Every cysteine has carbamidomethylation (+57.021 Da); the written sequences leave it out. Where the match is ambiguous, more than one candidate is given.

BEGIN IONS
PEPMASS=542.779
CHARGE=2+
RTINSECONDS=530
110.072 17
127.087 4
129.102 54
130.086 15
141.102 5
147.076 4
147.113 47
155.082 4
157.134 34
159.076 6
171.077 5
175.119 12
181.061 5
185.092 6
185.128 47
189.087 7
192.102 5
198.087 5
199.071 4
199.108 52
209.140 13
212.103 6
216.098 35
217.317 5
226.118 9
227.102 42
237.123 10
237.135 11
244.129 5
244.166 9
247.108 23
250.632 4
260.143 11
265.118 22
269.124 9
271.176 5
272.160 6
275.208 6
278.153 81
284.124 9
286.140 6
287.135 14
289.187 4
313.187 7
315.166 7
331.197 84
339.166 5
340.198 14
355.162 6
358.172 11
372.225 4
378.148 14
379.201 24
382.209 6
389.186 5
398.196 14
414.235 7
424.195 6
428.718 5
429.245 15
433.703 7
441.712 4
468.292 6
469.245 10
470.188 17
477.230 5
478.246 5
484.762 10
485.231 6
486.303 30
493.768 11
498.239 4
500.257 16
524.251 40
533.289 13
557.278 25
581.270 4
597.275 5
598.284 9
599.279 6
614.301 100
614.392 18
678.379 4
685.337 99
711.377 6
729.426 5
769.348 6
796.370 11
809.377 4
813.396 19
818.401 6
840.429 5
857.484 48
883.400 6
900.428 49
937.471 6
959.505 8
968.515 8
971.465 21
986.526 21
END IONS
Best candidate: IASQAGGPNNR
Confidence: secure
Modified residues: none
Theoretical neutral mass: 1083.5421 Da
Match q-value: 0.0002
Protein: Acetyltransferase component of pyruvate dehydrogenase complex (A0A0F7SEG7)
Precursor neutral mass: 1083.543 Da
Residues whose order the peaks leave open: P8-N10
Peak assignments: 157.134 a2, 175.119 y1, 185.128 b2, 212.103 int. GGP, 244.166 a3, 269.124 int. GPN, 272.160 b3, 287.135 int. ASQ, 358.172 int. ASQA, 382.209 b4-H2O, 441.712 y9-H2O++, 477.230 y10-H2O++, 500.257 y4, 557.278 y5, 597.275 y6-NH3, 614.301 y6, 685.337 y7, 796.370 y8-NH3, 813.396 y8, 883.400 y9-NH3, 900.428 y9, 971.465 y10

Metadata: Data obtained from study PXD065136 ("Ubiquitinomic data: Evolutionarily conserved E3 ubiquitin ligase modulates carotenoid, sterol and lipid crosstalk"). The analysed material came from Phaffia rhodozyma. Sample conditions: strain: CBS 6938; genotype: wild type; material: cells; time: 12 h culture; extract: K-ε-GG ubiquitin remnant peptide enrichment. For digestion, trypsin was used. Measured on Q Exactive HF-X (HCD).